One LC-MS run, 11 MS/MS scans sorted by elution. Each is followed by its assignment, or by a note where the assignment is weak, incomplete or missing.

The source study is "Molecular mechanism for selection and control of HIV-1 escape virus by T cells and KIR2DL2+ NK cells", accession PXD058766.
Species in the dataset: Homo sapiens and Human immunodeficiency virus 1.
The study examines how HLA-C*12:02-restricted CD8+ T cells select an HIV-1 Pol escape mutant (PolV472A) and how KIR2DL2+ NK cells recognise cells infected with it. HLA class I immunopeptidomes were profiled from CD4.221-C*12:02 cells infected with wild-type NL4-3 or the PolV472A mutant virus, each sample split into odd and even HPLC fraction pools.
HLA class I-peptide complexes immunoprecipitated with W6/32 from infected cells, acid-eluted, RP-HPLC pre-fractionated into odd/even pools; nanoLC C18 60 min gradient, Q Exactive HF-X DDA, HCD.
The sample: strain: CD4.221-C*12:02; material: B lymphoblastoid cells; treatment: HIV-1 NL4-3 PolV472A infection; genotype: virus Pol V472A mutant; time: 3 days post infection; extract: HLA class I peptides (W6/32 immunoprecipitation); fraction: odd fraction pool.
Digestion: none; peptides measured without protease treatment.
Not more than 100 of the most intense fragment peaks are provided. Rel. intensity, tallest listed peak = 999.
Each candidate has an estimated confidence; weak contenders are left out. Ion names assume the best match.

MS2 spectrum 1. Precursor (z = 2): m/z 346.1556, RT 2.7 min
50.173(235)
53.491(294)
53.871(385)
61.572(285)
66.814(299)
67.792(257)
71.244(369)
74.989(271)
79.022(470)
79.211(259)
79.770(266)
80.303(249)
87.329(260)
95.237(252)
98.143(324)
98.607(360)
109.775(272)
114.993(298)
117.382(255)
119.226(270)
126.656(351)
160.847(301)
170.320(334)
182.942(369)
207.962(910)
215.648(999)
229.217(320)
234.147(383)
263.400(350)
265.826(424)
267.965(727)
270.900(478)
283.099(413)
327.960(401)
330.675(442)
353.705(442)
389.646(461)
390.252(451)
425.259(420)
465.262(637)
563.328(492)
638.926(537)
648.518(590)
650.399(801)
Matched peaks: -
Leading candidate: none found

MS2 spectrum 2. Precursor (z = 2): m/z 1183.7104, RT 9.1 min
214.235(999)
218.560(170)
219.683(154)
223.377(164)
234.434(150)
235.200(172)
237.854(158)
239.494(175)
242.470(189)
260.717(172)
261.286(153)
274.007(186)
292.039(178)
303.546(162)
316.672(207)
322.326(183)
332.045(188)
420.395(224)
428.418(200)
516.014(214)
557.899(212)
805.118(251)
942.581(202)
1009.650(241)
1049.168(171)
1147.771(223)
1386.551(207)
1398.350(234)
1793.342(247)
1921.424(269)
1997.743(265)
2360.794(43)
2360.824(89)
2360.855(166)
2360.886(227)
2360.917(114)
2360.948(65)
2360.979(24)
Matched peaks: -
Leading candidate: no peptide assigned

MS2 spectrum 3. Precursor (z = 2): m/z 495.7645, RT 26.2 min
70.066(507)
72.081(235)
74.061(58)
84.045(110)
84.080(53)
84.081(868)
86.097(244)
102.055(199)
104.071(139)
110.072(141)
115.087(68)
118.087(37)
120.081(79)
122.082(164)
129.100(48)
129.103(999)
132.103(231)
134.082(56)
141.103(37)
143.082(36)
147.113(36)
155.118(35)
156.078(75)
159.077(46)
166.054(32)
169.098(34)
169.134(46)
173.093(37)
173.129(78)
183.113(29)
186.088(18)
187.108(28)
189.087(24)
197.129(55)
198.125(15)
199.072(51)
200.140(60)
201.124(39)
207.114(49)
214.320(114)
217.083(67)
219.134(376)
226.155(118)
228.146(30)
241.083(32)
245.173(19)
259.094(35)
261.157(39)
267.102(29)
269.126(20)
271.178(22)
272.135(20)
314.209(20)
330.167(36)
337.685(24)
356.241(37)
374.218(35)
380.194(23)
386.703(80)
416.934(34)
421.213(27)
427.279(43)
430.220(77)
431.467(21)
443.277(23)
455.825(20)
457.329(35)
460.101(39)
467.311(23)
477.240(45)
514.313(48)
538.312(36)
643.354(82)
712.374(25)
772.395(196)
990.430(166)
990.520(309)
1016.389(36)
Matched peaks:
- 132.103: y1 +L
- 219.134: y2 +S
- 228.146: b2 +RA
- 356.241: b3 +K
- 427.279: b4 +A
- 514.313: b5 +S
- 643.354: b6 +E
- 772.395: b7 +E
- 386.703: b7++
- 430.220: b8++ +S
- 201.124: y2-H2O
- 330.167: y3-H2O
- 421.213: b8-H2O++
- 990.520: prec
- 271.178: internal-AKA
- 84.045: immonium E-H2O
- 84.081: immonium K-NH3
- 86.097: immonium L/I
- 102.055: immonium E
Leading candidate: RAKASEESL - 95%
Mods: none; Chemical formula: C40H71N13O16; Precursor mass error: +0.3 ppm; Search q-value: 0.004; Order not fixed by the main ion series: R1-A2

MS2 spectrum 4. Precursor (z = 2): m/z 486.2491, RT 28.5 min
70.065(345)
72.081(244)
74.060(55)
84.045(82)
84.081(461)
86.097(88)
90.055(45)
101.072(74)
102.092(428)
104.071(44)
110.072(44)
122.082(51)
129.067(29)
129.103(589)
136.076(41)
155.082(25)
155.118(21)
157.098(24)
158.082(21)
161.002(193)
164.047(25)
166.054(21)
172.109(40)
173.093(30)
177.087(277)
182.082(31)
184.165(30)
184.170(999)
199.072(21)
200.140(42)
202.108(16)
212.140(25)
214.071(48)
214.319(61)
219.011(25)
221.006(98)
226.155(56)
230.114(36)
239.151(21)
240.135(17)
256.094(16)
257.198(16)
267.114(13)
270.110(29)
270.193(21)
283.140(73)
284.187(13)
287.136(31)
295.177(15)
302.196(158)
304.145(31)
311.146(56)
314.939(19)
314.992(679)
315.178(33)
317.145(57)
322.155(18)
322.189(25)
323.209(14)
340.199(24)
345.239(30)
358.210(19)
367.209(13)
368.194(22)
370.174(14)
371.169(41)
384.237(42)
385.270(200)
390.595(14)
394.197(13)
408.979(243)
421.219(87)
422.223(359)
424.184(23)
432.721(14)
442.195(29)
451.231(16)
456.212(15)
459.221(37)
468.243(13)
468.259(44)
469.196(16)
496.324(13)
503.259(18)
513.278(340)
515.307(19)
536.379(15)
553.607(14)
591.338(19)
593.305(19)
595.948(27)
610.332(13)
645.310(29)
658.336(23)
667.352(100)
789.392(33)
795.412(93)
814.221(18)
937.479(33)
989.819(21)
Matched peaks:
- 90.055: y1 +A
- 177.087: y2 +S
- 459.221: y5 +PGQ
- 270.193: b2 +RI
- 384.237: b3 +N
- 513.278: b4 +E
- 610.332: b5 +P
- 667.352: b6 +G
- 795.412: b7 +Q
- 287.136: y3-H2O
- 442.195: y5-NH3
- 367.209: b3-NH3
- 593.305: b5-NH3
- 432.721: b8-H2O++
- 70.065: immonium P
- 84.045: immonium E-H2O
- 86.097: immonium L/I
- 101.072: immonium Q
Leading candidate: RINEPGQSA - 95%
Mods: none; Chemical formula: C39H66N14O15; Precursor mass error: +0.5 ppm; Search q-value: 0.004; Order not fixed by the main ion series: R1-I2

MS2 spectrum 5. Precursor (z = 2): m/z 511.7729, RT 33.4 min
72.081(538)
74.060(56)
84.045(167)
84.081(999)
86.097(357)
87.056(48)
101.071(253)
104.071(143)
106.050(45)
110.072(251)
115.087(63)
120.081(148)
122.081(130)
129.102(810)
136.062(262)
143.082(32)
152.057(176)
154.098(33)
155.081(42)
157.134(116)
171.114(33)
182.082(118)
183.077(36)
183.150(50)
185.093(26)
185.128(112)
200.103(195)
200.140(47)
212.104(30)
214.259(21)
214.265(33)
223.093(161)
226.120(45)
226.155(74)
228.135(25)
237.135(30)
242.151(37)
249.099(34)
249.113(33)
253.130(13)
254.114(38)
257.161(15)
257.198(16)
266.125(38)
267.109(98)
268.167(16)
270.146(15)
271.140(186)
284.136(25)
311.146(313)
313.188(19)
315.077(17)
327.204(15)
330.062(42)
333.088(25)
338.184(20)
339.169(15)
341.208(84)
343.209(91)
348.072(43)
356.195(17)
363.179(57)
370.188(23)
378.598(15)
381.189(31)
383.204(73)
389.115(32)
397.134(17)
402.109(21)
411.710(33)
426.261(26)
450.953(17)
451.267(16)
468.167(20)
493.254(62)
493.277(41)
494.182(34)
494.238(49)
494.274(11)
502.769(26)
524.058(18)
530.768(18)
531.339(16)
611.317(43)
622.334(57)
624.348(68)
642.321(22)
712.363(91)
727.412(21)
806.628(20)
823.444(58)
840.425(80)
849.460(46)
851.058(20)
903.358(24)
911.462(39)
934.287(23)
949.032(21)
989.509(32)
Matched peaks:
- 284.136: y2 +QH
- 383.204: y3 +V
- 624.348: y5 +IQ
- 823.444: y7 +AQ
- 200.103: b2 +QA
- 271.140: b3 +A
- 266.125: y2-H2O
- 267.109: y2-NH3
- 493.254: y4-H2O
- 494.238: y4-NH3
- 183.077: b2-NH3
- 253.130: b3-H2O
- 254.114: b3-NH3
- 381.189: b4-H2O
- 494.274: b5-H2O
- 622.334: b6-H2O
- 849.460: b8-H2O
- 101.071: a1
- 502.769: prec-H2O++
- 313.188: internal-AQI
- 356.195: internal-QVQ
- 72.081: immonium V
- 84.045: immonium Q-NH3
- 86.097: immonium L/I
- 110.072: immonium H
Leading candidate: QAAQIQVQH - 90%
Mods: none; Chemical formula: C43H71N15O14; Precursor mass error: +0.7 ppm; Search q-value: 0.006; Order not fixed by the main ion series: Q1-A2, I5-Q6, Q8-H9

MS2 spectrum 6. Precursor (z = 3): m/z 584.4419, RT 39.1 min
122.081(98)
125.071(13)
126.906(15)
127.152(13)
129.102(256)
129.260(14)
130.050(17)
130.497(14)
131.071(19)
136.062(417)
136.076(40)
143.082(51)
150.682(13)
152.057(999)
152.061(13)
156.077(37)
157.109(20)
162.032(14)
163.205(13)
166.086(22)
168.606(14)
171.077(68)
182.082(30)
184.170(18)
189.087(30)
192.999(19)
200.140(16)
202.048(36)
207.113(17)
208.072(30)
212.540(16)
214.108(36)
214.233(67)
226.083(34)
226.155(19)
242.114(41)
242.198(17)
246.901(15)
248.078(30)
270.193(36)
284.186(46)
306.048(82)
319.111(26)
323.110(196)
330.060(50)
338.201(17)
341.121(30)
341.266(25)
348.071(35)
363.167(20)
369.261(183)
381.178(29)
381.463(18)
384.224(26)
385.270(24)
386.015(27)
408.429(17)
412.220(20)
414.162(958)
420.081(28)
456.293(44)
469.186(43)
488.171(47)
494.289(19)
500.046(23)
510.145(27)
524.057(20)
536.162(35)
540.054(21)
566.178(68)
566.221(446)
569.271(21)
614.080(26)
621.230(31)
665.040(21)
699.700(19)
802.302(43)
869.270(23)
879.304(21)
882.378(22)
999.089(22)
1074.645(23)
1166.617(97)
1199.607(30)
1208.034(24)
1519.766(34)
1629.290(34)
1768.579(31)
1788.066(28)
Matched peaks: -
Leading candidate: no reliable match

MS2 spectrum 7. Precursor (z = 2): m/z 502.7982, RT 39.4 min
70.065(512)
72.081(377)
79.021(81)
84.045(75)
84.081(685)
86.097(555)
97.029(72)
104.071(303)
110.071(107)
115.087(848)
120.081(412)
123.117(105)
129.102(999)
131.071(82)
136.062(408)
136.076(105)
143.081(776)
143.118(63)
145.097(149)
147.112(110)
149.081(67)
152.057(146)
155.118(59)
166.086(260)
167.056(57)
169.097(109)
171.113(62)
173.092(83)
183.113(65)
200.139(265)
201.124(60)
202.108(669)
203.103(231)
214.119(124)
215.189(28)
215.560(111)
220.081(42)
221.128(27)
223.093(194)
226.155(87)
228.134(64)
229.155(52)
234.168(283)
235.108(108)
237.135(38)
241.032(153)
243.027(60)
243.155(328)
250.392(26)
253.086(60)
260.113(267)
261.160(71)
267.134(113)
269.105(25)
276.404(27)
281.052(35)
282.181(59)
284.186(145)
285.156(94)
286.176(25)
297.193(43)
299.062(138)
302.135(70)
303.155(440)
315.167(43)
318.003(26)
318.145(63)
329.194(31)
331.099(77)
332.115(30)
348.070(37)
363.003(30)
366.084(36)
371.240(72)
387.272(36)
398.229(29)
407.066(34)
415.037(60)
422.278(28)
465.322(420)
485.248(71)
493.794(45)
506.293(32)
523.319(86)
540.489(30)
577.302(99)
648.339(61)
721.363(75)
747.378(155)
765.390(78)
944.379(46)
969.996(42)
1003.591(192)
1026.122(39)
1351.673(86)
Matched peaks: -
Leading candidate: unidentified

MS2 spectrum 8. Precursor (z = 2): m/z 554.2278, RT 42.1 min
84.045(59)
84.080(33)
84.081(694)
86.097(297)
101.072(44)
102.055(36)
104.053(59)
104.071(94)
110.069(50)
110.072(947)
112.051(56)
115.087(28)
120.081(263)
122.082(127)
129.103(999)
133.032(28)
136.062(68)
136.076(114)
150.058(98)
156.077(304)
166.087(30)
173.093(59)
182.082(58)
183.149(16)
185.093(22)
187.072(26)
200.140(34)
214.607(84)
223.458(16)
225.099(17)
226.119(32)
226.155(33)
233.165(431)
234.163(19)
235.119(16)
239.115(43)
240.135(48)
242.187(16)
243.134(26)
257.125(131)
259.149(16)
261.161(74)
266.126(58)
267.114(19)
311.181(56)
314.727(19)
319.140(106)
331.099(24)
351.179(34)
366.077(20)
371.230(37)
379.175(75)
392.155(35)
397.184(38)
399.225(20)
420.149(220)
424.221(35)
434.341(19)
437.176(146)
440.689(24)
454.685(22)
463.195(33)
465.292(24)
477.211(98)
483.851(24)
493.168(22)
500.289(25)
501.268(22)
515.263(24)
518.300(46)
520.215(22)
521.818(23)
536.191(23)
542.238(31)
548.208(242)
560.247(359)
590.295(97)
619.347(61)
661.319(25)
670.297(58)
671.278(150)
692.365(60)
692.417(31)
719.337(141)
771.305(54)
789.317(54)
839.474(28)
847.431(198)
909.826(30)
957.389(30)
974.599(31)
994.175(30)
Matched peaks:
- 182.082: y1 +Y
- 319.140: y2 +H
- 548.208: y4 +ND
- 239.115: b2 +TH
- 397.184: b4 +TG
- 560.247: b5 +Y
- 789.317: b7 +ND
- 379.175: b4-H2O
- 542.238: b5-H2O
- 771.305: b7-H2O
- 454.685: b8-H2O++
- 110.072: immonium H
- 136.076: immonium Y
Leading candidate: THTGYNDHY - 40%

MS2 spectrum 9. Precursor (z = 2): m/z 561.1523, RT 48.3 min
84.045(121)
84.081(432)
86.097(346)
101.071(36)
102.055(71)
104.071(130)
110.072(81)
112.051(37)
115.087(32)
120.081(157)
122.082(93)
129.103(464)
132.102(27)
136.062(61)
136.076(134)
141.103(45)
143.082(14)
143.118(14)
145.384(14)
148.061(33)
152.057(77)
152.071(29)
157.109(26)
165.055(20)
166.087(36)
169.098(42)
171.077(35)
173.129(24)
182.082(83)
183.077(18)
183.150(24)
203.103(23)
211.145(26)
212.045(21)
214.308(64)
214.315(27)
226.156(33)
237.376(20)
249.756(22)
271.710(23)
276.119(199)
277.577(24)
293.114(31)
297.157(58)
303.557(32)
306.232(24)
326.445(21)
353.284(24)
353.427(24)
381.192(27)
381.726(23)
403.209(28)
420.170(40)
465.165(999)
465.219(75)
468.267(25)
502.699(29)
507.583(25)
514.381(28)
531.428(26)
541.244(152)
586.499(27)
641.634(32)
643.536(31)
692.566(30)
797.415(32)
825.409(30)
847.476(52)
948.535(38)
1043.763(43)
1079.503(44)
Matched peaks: -
Leading candidate: unidentified

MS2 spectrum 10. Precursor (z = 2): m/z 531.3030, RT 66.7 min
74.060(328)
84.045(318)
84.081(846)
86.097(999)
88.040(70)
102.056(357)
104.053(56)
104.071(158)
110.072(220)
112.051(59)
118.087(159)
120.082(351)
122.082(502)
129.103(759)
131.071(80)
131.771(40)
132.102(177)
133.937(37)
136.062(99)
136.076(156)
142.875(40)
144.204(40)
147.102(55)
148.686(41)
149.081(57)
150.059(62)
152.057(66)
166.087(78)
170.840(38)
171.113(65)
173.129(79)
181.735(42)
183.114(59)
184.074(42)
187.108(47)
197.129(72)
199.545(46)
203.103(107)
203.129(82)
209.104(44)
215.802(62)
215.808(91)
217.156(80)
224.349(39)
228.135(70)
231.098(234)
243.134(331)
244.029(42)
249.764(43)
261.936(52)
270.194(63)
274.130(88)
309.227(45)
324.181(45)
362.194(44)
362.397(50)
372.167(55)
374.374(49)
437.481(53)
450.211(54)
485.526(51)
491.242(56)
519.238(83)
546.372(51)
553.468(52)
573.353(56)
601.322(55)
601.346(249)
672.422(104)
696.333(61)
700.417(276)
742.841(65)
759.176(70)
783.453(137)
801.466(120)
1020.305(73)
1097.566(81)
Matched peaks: -
Leading candidate: unidentified

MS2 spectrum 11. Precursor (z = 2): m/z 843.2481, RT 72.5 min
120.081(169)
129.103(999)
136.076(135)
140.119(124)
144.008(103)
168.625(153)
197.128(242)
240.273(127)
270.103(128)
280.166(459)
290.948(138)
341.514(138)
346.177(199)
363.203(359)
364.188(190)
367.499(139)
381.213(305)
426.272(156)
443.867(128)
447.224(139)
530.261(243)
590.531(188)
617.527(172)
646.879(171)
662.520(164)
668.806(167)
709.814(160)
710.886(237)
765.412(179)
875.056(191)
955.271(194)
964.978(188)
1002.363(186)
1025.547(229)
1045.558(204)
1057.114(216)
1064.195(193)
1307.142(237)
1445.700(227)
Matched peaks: -
Leading candidate: no confident match